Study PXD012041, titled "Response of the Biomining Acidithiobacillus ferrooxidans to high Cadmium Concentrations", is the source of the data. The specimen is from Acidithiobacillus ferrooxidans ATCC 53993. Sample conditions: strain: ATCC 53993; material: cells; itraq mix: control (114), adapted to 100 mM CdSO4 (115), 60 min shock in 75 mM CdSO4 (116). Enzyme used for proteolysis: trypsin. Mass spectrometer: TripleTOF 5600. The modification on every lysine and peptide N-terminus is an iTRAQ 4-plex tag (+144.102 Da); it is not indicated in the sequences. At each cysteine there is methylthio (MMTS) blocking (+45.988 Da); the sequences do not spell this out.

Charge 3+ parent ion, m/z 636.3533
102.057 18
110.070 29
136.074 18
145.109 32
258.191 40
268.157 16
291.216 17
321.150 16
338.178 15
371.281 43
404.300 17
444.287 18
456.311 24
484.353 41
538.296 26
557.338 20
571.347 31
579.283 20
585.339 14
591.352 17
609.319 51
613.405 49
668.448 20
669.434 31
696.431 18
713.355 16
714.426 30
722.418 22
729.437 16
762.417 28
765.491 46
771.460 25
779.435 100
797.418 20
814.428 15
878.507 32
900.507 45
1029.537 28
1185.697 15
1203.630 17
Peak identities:
m/z 338.178: y2
m/z 538.296: y4
m/z 609.319: y5
m/z 722.418: y6
m/z 779.435: y7
m/z 878.507: y8
m/z 258.191: b1
m/z 371.281: b2
m/z 484.353: b3
m/z 613.405: b4
m/z 771.460: b6
m/z 900.507: b7
m/z 1029.537: b8
m/z 321.150: y2-NH3
m/z 762.417: y7-NH3
m/z 696.431: b5-H2O
m/z 136.074: imm Y
m/z 145.109: tag ion
Best candidate: LLLETGEEVGLATVYR, secure, 99%
Modifications: only the fixed ones | Molecular formula: C83[13C]3H143N20[15N]O27 | Monoisotopic mass: 1906.0533 Da | Matched intensity: 57% | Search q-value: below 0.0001 | From protein: Ferric uptake regulation protein (fur, Q6S374) | Residues: 45-60 | Observed mass: 1906.038 Da